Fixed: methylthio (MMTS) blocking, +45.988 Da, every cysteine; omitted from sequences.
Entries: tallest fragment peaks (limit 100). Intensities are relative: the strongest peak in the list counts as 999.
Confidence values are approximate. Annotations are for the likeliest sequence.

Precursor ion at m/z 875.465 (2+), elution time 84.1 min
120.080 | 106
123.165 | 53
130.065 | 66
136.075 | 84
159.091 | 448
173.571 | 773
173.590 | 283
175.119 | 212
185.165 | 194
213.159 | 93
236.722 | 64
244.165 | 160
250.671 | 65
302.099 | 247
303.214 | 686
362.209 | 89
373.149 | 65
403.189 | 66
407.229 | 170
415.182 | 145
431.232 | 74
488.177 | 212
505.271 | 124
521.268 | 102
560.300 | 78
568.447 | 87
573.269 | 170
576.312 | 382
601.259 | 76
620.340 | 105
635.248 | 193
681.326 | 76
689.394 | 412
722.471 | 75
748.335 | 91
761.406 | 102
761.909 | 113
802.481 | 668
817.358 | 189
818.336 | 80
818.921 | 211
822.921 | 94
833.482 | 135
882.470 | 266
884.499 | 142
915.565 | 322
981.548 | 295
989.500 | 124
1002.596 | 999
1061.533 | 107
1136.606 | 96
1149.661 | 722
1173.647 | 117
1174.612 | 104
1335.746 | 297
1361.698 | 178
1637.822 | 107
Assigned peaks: y1 +R at 175.119 | y2 +K at 303.214 | y4 +SD at 505.271 | y5 +A at 576.312 | y6 +L at 689.394 | y7 +L at 802.481 | y8 +I at 915.565 | y9 +S at 1002.596 | y10 +F at 1149.661 | y11 +W at 1335.746 | y13 2+ +GE at 761.406 | y14 2+ +N(+0.98) at 818.921 | b4 at 415.182 | b5 +W at 601.259 | b6 +F at 748.335 | b9 +SIL at 1061.533 | b10 +L at 1174.612 | b7-H2O at 817.358 | b7-NH3 at 818.336 | a5 at 573.269 | internal N(+0.98)GE at 302.099 | internal GEW at 373.149 | internal N(+0.98)GEW at 488.177 | immonium F at 120.080 | immonium W at 159.091 | y13 2+ 13C at 761.909
Potential peptides:
1. IN(+0.98)GEWFSILLASDKR (prob. 98%)
PTMs: deamidation on N2 | Monoisotopic mass: 1748.9097 Da | Cleavages seen: 12 of 14 | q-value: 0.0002 | Precursor neutral mass: 1748.915 Da

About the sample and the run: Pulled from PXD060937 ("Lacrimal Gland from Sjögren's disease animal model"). Sample source (organism): Mus musculus. Experimental condition: material: lacrimal gland; strain: NOR/LtJ (NOD-derived); health: Sjögren's disease model (dry eye); time: 38 weeks of age; extract: urea lysate, S-Trap tryptic digest. Proteolysis: trypsin. Instrument: Orbitrap Fusion ETD (fragmentation by HCD).